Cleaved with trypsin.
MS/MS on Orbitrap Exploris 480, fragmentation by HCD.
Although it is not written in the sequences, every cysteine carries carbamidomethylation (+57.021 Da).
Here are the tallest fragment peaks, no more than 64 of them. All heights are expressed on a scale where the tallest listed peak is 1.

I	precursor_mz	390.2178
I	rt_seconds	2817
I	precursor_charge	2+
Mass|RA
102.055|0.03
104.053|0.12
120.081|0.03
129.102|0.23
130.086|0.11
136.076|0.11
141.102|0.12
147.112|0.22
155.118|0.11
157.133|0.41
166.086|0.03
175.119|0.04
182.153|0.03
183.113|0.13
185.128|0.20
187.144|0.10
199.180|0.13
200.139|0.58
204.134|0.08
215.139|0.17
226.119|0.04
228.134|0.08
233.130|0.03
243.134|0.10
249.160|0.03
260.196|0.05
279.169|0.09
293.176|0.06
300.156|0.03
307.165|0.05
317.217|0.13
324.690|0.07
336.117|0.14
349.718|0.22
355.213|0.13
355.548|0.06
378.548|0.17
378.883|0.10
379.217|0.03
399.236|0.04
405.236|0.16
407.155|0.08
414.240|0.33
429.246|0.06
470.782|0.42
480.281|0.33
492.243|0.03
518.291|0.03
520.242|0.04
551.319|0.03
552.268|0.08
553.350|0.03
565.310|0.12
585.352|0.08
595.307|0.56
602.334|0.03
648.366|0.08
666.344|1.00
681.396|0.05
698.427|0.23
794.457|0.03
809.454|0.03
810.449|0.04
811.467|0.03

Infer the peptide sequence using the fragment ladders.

The precursor at m/z 390.2178 with charge 2+ has a neutral mass of 778.421 Da.

y series, C-terminal residue first, counted from water plus a proton (19.018):
y1 147.112: +128.094 = K
y2 260.196: +113.084 = L/I
y3 317.217: +57.021 = G
y4 480.281: +163.064 = Y
y5 595.307: +115.026 = D
y6 666.344: +71.037 = A
Going from the last y ion to the whole peptide (MH+): 113.08 = L/I

b series, reading in from the N-terminus, initial value a proton (1.007):
b2 185.128: +184.121 = a gap, perhaps A + L/I
b3 300.156: +115.028 = D
b5 520.242: +220.086 = a gap, perhaps G + Y
Difference between MH+ less water and the last b ion: 241.18 = a gap, perhaps K + L/I

The peptide that matches is LADYGLK, with a calculated mass of 778.423 Da. The steps do not tell L from I, so the letters chosen there are not shown by the ladders.

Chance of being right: 99%
Assignments:
m/z 666.344: y(6)
m/z 595.307: y(5)
m/z 157.133: a(2)
m/z 480.281: y(4)
m/z 129.102: y(1)-H2O
m/z 147.112: y(1)
m/z 185.128: b(2)
m/z 336.117: internal-DYG
m/z 317.217: y(3)
m/z 136.076: imm. Y
m/z 130.086: y(1)-NH3
m/z 407.155: internal-ADYG
m/z 260.196: y(2)
m/z 520.242: b(5)
m/z 492.243: a(5)
m/z 300.156: b(3)